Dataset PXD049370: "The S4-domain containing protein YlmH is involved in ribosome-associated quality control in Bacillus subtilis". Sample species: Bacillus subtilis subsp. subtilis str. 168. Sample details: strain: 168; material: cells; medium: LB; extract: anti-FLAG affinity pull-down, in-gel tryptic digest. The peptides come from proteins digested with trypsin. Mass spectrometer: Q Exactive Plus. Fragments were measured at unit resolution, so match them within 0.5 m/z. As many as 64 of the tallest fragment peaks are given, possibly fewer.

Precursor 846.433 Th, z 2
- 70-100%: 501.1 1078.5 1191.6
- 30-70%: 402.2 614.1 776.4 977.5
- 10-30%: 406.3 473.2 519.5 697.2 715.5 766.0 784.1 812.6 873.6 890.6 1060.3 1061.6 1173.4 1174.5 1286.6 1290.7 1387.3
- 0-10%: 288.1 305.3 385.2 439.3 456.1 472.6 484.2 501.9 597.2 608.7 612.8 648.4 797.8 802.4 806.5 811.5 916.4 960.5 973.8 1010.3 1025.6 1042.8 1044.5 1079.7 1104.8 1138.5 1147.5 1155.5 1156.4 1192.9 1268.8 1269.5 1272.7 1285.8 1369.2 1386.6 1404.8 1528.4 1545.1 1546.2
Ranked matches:
* [Delta:H(2)C(2)]-FNNVLTSNGAEITGTK (85%)
* anything else (15%)
Theoretical neutral mass: 1690.8526 Da; Intensity explained: 75%; Bond coverage: 11 of 15; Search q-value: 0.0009; Protein: Small ribosomal subunit protein bS6 (rpsF, P21468); Position in protein: 26-41; Taxon: Bacillus subtilis; Order not shown by the fragments: F1-N2, G9-A10, G14-K16
Assigned peaks:
  305.3 y3
  385.2 b3-NH3
  402.2 b3
  406.3 y4
  473.2 a4
  484.2 b4-NH3
  501.1 b4
  501.9 b4 M+1
  519.5 y5
  597.2 b5-NH3
  614.1 b5
  648.4 y6
  715.5 b6
  776.4 y8
  802.4 b7
  890.6 y9
  916.4 b8
  960.5 y10-NH3
  977.5 y10
  1044.5 b10
  1061.6 y11-NH3
  1078.5 y11
  1079.7 y11 M+1
  1155.5 b11-H2O
  1156.4 b11-NH3
  1173.4 b11
  1174.5 b11 M+1
  1191.6 y12
  1268.8 b12-H2O
  1269.5 b12-NH3
  1272.7 y13-H2O
  1286.6 b12
  1290.7 y13
  1386.6 y14-H2O
  1404.8 y14